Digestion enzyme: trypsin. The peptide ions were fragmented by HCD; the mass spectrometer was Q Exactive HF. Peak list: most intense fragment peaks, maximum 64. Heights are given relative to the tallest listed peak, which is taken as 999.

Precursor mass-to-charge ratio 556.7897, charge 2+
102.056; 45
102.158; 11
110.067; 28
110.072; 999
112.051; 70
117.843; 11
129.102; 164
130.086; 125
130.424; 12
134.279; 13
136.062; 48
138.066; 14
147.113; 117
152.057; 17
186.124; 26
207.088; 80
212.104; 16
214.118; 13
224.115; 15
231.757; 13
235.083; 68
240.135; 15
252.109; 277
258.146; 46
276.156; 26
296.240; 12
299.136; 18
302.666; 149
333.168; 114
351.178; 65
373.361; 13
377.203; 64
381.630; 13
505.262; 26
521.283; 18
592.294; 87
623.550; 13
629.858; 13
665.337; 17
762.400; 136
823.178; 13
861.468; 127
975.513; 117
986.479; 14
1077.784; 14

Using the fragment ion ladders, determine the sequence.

The neutral mass is 1111.565 Da for the 2+ precursor at m/z 556.7897.

The y series is read from the C-terminus and starts from water plus a proton (19.018):
y1 147.113: +128.095 = K
y2 276.156: +129.043 = E
y3 377.203: +101.047 = T
y? 505.262: +128.059 = a gap consistent with Q, or A + G
y? 592.294: +87.032 = S
y? 762.400: +170.106 = a gap consistent with A + V, or G + L/I
y? 861.468: +99.068 = V
y? 975.513: +114.045 = N
From the final y ion to the full peptide (MH+): 137.06 = H

Series: b; read from: N-terminus; start: a proton (1.007):
b2 252.109: +251.102 = a gap consistent with H + N
b3 351.178: +99.069 = V
b5 521.283: +170.105 = a gap consistent with A + V, or G + L/I
b7 665.337: +144.054 = a gap consistent with G + S

From b 665.337, y 505.262 and the neutral mass: 57.02 = G
From b 665.337, y 377.203 and the neutral mass: 71.04 = A

That gives HNV<170.105>SGATEK; these steps do not settle the rest.

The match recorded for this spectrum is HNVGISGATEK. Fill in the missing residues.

- GI: calculated 170.106, observed 170.105
Total: 1111.562 Da calculated, 1111.565 Da from the precursor.

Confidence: secure, 99%
Ion assignments: 110.07 = Imm-H, 252.11 = b2, 129.10 = y1-H2O, 762.40 = y8, 861.47 = y9, 130.09 = y1-NH3, 147.11 = y1, 975.51 = y10, 592.29 = y6, 235.08 = b2-NH3, 351.18 = b3, 377.20 = y3, 258.15 = y2-H2O, 102.06 = Imm-E, 505.26 = y5, 186.12 = int(NV-CO), 276.16 = y2, 521.28 = b5, 665.34 = b7, 224.12 = a2, 214.12 = int(NV)